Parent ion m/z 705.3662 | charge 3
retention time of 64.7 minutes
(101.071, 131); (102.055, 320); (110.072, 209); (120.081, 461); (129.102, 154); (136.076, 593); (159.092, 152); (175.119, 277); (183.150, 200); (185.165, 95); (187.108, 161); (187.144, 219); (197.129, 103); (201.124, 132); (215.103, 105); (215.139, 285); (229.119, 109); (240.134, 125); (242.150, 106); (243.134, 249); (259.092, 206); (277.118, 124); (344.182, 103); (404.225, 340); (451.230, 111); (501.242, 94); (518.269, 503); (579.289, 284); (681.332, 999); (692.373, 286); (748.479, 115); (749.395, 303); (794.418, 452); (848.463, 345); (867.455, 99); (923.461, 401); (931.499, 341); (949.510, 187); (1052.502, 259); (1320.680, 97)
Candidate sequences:
1) DVVHQLGVTLEELYNGATR - 0.99
Formula: C92H148N26O31; Calculated monoisotopic mass: 2113.0804 Da; Error: -1.7 ppm; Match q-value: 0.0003; Observed mass: 2113.077 Da
Peaks accounted for:
175.12 y1
404.23 y4
518.27 y5
681.33 y6
794.42 y7
923.46 y8
1052.50 y9
215.10 b2
451.23 b4
579.29 b5
692.37 b6
749.40 b7
848.46 b8
949.51 b9
1320.68 b12
501.24 y5-NH3
931.50 b9-H2O
187.11 a2
187.14 int. TL-CO
197.13 int. TL-H2O
201.12 int. VT
215.14 int. TL
242.15 int. QL
243.13 int. LE
259.09 int. EE
344.18 int. TLE
101.07 imm Q
102.06 imm E
110.07 imm H
136.08 imm Y

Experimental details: The sample was taken from Macrostomum lignano. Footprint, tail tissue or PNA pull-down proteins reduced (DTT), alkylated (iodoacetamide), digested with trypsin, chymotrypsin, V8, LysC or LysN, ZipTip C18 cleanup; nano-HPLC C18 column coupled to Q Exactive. The sample: strain: DV1; material: tail tissue; extract: deglycosylated. The enzyme used for digestion was trypsin. Setup: Q Exactive, HCD.